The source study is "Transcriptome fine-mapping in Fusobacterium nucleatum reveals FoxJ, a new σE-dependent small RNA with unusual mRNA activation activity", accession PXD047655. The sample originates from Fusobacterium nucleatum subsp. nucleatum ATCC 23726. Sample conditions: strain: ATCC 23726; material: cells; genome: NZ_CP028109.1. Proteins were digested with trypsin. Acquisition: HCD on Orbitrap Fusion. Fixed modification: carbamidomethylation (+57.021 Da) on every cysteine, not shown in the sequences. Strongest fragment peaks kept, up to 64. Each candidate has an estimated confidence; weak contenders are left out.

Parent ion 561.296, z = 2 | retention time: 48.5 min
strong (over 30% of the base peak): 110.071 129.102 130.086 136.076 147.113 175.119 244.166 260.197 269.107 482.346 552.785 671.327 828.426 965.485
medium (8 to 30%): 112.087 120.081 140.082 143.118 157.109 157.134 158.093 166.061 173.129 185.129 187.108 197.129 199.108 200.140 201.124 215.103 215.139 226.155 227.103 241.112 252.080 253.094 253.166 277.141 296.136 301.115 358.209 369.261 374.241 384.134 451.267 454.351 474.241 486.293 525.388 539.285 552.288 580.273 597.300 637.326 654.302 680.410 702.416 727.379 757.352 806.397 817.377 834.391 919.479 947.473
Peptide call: RHTFEYLR
Match confidence: almost certain
PTMs: none
Elemental formula: C51H76N16O13
Bonds covered: 6 of 7
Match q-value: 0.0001
Organism: Fusobacterium nucleatum
Precursor neutral mass: 1120.577 Da
Residues the ladder does not order: F4-E5
Fragment ions:
ion	m/z
y1	175.119
y3	451.267
y5	727.379
y6	828.426
y7	965.485
b5	671.327
b6	834.391
b7	947.473
b7++	474.241
y1-H2O	157.109
y1-NH3	158.093
b2-NH3	277.141
b5-NH3	654.302
a6	806.397
a7	919.479
precursor-H2O++	552.288
precursor-NH3++	552.785
imm. H	110.071
imm. R-NH3	112.087
imm. F	120.081
imm. Y	136.076